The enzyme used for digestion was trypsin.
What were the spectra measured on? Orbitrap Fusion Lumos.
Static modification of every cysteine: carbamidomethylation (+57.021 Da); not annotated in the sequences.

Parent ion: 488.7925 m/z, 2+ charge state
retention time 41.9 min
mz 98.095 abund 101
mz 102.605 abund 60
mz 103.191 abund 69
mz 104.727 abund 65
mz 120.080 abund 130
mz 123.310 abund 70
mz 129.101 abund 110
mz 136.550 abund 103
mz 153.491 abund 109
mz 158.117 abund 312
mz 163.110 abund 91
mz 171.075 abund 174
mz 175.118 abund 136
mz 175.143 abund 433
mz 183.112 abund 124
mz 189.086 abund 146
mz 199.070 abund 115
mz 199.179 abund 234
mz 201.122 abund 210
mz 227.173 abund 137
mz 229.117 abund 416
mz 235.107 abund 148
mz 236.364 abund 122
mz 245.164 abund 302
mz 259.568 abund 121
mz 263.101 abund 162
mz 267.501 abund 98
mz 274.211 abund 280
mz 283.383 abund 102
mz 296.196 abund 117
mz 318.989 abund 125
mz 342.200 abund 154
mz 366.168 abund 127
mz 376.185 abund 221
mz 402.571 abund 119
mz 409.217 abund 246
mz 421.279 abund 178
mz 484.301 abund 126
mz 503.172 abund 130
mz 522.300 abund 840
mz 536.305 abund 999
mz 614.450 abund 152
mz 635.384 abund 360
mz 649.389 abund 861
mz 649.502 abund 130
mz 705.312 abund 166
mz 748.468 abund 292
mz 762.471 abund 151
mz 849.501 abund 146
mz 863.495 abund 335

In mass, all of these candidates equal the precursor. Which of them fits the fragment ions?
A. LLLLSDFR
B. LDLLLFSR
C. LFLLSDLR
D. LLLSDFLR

B, which is LDLLLFSR. Tally of matched b and y ions: 3 for A, 8 for B, 2 for C and 3 for D.

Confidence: firm, 99%
Fragment ions:
* 522.300 = y4
* 229.117 = b2
* 635.384 = y5
* 863.495 = y7
* 748.468 = y6
* 409.217 = y3
* 201.122 = a2
* 342.200 = b3
* 175.118 = y1
* 120.080 = F immonium